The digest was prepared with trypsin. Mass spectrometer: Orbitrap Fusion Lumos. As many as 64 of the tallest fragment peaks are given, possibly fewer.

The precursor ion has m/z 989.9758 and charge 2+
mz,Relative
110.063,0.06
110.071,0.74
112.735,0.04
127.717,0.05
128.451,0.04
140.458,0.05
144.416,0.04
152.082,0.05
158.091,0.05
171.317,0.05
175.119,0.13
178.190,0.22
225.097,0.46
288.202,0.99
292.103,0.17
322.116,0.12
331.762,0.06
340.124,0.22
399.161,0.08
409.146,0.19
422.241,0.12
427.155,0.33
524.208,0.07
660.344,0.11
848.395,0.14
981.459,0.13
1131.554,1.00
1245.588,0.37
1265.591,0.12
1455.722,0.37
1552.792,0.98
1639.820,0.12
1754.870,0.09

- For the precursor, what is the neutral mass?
  1977.937 Da; that is (m/z − 1.00728) times 2.

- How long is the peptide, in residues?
  Its length is 17 residues.

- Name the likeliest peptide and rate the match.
  HSDSPPLNPTSWWADLR
Match confidence: 0.99

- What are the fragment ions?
  110.071  imm. H
158.091  y1-NH3
175.119  y1
225.097  b2
288.202  y2
322.116  b3-H2O
340.124  b3
399.161  a4
409.146  b4-H2O
422.241  PPLN internal
427.155  b4
524.208  b5
660.344  y5
848.395  b8
981.459  precursor-NH3++
1131.554  y9
1245.588  y10
1455.722  y12
1552.792  y13
1639.820  y14

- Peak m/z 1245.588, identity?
  The signal at m/z 1245.588 corresponds to y10, namely the last 10 residues (NPTSWWADLR), charge 1+.

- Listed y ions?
  y1, y2, y5, y9, y10, y12, y13 and y14.

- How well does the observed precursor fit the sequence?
  That is an error of +1.9 ppm, since the calculated m/z is 989.9739.